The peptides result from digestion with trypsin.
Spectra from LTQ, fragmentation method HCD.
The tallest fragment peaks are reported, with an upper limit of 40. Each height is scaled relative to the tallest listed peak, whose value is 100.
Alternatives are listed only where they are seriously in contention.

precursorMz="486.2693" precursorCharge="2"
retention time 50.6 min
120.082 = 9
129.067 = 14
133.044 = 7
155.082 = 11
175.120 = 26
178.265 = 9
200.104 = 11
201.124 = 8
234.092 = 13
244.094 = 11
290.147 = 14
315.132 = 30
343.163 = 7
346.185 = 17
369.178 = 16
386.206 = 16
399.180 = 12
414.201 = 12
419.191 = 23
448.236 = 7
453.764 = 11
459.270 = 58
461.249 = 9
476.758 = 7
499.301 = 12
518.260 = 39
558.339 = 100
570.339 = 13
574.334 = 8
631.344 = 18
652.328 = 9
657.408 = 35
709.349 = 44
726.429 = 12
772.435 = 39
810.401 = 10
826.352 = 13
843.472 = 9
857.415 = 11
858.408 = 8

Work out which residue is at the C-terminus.
R, arginine.

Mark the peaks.
175.120 is y1 +R, 346.185 is y3 +NG, 459.270 is y4 +I, 558.339 is y5 +V, 657.408 is y6 +V, 772.435 is y7 +D, 843.472 is y8 +A, 129.067 is b2 +AG, 200.104 is b3 +A, 315.132 is b4 +D, 414.201 is b5 +V, 386.206 is a5, 244.094 is GAD internal, 343.163 is GADV internal

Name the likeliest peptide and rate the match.
  AGADVVINGR (firm)
Apparently also in the isolation window: FNHPNSEIVEDR/3 at m/z 486.23, with 290.147 is y2, 399.180 is b3, 419.191 is y3, 518.260 is y4, 631.344 is y5, 826.352 is b7